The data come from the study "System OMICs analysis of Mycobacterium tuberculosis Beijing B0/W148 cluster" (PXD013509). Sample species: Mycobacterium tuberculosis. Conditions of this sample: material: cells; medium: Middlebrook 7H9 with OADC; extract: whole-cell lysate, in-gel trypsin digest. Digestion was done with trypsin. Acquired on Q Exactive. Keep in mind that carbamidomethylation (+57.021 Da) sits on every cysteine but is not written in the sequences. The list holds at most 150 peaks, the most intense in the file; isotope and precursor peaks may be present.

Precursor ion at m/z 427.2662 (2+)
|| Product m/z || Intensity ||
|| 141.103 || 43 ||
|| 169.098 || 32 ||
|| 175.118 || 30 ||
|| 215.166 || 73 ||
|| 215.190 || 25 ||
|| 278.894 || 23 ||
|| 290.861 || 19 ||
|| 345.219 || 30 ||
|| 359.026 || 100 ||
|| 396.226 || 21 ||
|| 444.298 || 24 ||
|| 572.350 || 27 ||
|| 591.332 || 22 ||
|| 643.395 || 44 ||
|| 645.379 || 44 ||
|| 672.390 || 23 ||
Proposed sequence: LPAQVLGR (99%)
Calculated mass: 852.5181 Da
Explained intensity: 30%
Bonds covered: 5 of 7
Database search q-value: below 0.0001
Observed mass: 852.518 Da
Marked peaks:
| m/z | ion |
|---|---|
| 175.118 | y(1) |
| 345.219 | y(3) |
| 396.226 | internal-PAQV |
| 444.298 | y(4) |
| 572.350 | y(5) |
| 643.395 | y(6) |